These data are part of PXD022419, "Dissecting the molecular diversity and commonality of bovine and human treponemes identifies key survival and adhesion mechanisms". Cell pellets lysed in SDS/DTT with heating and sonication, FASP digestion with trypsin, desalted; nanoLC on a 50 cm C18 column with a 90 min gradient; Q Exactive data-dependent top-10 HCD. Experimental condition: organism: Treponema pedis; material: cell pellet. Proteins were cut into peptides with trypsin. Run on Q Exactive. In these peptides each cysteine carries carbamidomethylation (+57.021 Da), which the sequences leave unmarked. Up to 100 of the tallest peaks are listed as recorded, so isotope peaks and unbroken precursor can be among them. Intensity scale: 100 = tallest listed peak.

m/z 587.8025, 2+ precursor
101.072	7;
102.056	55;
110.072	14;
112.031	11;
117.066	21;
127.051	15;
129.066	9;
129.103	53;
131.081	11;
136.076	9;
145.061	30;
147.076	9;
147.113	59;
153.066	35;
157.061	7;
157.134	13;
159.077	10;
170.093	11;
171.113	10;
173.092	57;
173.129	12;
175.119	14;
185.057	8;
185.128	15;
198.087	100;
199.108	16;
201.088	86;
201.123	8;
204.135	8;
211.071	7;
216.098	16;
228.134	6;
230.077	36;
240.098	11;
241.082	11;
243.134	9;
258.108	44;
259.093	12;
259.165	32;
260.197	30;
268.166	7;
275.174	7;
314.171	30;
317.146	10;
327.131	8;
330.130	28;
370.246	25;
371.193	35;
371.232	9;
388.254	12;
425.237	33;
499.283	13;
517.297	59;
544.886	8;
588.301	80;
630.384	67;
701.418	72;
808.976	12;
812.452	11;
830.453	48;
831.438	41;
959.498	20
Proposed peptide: GSAEEALEQIK (confident, 99%)
Modifications: none
Formula: C49H83N13O20
Bonds covered: 9 of 10
From protein: AAA-ATPase-like domain-containing protein (TPE_2713, S5ZXF9)
Residues: 483-493
Residues the ladder does not order: G1-S2
Peak labels:
101.072,imm(Q)
102.056,imm(E)
117.066,a2+
127.051,b2-H2O+
129.103,y1-H2O+
145.061,b2+
147.113,y1+
198.087,b3-H2O+
216.098,b3+
260.197,y2+
314.171,int. EAL
327.131,b4-H2O+
330.130,int. AEE
370.246,y3-H2O+
371.193,int. LEQ
371.232,y3-NH3+
388.254,y3+
499.283,y4-H2O+
517.297,y4+
630.384,y5+
701.418,y6+
812.452,y7-H2O+
830.453,y7+
959.498,y8+